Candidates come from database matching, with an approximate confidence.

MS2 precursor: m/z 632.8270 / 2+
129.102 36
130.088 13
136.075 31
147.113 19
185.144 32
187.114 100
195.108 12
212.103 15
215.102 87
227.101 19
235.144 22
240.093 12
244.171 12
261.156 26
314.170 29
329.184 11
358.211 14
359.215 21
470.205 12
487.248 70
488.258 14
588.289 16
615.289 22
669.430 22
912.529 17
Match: DVVYSITPENK (near certain, 99%)
Elemental formula: C56H89N13O20
Calculated mass: 1263.6347 Da
Explained intensity: 51%
Bonds covered: 6 of 10
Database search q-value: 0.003
From protein: Drug efflux ABC transporter, ATP-binding/permease protein (SP_1342, A0A0H2UQF5)
Taxon: Streptococcus pneumoniae
Neutral mass: 1263.639 Da
Order not fixed by the main ion series: D1-V2, Y4-I6, P8-E9
Ions assigned:
  129.10 y_1-H2O
  130.09 y_1-NH3
  136.08 imm Y
  147.11 y_1
  215.10 b_2
  227.10 PE internal
  261.16 y_2
  314.17 b_3
  487.25 y_4
  588.29 y_5

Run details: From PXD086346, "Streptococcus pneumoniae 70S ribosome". Sample source (organism): Streptococcus pneumoniae TIGR4. The sample: strain: TIGR4; material: purified 70S ribosome; extract: in-gel trypsin digest, three gel slices. Proteolysis: trypsin. Measurements were performed with Q Exactive HF as the instrument.